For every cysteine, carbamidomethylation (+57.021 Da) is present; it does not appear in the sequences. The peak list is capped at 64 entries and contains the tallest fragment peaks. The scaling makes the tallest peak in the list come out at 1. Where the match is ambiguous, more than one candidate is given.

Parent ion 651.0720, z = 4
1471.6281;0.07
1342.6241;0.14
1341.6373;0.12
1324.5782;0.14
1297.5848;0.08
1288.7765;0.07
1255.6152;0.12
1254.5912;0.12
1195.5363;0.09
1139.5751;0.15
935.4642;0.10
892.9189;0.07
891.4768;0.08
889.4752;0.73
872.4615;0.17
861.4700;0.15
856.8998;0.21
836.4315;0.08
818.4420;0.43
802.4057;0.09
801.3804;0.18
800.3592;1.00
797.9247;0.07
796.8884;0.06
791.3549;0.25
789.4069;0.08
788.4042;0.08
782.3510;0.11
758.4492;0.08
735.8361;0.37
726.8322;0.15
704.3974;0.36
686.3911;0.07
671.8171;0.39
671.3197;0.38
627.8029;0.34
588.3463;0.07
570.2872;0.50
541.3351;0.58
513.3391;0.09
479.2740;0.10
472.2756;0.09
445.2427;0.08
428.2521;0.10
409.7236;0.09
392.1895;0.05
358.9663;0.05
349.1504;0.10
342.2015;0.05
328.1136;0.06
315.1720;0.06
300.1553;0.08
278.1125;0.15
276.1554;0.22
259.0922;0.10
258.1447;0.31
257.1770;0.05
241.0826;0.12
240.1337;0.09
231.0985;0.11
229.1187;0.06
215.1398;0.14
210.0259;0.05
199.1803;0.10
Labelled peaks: 276.16 y2, 472.28 y4, 788.40 y6, 935.46 y7, 1139.58 y9, 570.29 y9²⁺, 1254.59 y10, 627.80 y10²⁺, 1341.64 y11, 671.32 y11²⁺, 735.84 y12²⁺, 800.36 y13²⁺, 856.90 y14²⁺, 801.38 y20³⁺, 315.17 b3, 428.25 b4, 541.34 b5, 704.40 b6, 818.44 b7, 409.72 b7²⁺, 889.48 b8, 445.24 b8²⁺, 258.14 y2-H2O, 726.83 y12-H2O²⁺, 791.35 y13-H2O²⁺, 686.39 b6-H2O, 872.46 b8-NH3, 513.34 a5, 229.12 int DL, 231.10 int EE-CO, 241.08 int EE-H2O, 259.09 int EE, 278.11 int YN, 300.16 int ADL, 342.20 int DLL, 349.15 int YNA, 671.82 y11²⁺+i, 789.41 y6+i
Assignment: KADLLYNAIEESN(deam)GFFRCPVEK
Certainty: 0.99
Mods: deamidation on N13
Chemical formula: C116H177N29O37S
Calculated monoisotopic mass: 2600.2581 Da
Precursor mass error: +0.3 ppm
Matched intensity: 79%
Backbone bonds with an ion: 16 of 21
Residues the ladder does not order: K1-A2, G14-F15, R17-C18, P19-V20, E21-K22

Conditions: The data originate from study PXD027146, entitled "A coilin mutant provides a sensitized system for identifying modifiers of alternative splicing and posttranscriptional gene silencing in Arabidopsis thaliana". In terms of species, the sample is from Arabidopsis thaliana. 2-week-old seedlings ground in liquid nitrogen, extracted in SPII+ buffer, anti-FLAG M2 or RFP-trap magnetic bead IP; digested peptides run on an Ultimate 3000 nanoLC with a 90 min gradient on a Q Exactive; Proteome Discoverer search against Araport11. Experimental condition: strain: Col-0; material: seedlings; time: 2 weeks old. Peptides were produced with trypsin as the protease. Spectra were acquired by HCD fragmentation; the instrument was Q Exactive.